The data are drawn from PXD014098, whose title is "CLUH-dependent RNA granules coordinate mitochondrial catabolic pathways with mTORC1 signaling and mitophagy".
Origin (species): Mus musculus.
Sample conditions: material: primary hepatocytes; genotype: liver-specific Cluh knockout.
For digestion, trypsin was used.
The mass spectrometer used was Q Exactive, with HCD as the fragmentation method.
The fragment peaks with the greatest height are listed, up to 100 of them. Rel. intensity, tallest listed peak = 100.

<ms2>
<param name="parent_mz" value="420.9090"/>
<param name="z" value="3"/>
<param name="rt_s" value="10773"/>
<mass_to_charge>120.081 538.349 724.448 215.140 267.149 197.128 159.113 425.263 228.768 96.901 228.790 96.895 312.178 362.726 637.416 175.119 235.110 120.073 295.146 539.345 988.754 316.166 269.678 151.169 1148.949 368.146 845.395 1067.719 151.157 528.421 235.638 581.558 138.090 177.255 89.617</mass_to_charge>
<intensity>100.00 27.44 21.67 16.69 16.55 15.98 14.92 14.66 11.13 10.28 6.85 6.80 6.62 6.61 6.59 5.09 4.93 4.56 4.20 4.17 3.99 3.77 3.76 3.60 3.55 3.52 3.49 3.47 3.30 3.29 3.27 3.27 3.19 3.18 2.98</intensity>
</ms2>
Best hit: ELFFSVLLHR - almost certain, 99%
Molecular formula: C61H93N15O14 | Calculated mass: 1259.7026 Da | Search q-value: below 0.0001 | Protein: Inter-alpha-trypsin inhibitor heavy chain H2 (Itih2, Q61703) | Organism: Mus musculus | Neutral mass: 1259.705 Da | Residues whose order the peaks leave open: E1-F4
Annotated peaks:
120.081 F immonium
175.119 y1
215.140 a2
235.110 internal-FS
267.149 internal-FF-CO
269.678 y4(2+)
295.146 internal-FF
312.178 y2
362.726 y6(2+)
425.263 y3
538.349 y4
637.416 y5
724.448 y6